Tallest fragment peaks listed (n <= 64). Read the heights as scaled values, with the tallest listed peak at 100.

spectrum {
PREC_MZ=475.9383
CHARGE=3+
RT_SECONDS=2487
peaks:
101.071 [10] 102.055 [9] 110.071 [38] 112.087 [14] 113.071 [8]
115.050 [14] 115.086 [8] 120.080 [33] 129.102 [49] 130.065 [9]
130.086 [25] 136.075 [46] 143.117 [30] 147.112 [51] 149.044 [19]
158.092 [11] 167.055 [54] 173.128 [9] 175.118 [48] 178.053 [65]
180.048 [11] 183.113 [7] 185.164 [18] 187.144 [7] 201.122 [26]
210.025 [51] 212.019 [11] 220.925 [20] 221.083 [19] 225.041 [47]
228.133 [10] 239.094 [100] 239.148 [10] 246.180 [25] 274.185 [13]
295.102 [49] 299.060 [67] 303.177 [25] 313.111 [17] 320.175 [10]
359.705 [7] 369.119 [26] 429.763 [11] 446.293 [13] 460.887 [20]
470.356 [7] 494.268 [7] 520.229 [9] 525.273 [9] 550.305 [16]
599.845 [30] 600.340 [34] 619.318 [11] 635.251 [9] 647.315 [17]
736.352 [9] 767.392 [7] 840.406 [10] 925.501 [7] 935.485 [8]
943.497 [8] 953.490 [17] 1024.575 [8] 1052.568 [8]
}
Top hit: GGLVRPGDEVSIVK
Probability: 0.90
Competing matches: none
Error: -4.0 ppm
Bond coverage: 7 of 13
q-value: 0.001
Source protein: MOSC domain-containing protein (NITMOv2_1080, A0A0K2G966)
Residues: 147-160
Measured neutral mass: 1424.793 Da
Peak identities: 147.112 y1 | 246.180 y2 | 446.293 y4 | 943.497 y9 | 550.305 y10 2+ | 599.845 y11 2+ | 115.050 b2 | 228.133 b3 | 129.102 y1-H2O | 130.086 y1-NH3 | 925.501 y9-H2O | 525.273 b11-H2O 2+ | 102.055 immonium E | 112.087 immonium R-NH3

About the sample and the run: The biological material was derived from Nitrospira moscoviensis. Sample details: run type: fraction series; strain: M-1; genome: NZ_CP011801.1; material: cells; medium: NOB mineral salts medium with nitrite; setting: membrane bioreactor, steady state; extract: soluble protein fraction, high pH reversed-phase fractionated; fraction: high pH fraction 3. Proteins were digested with trypsin. Instrument used: Q Exactive.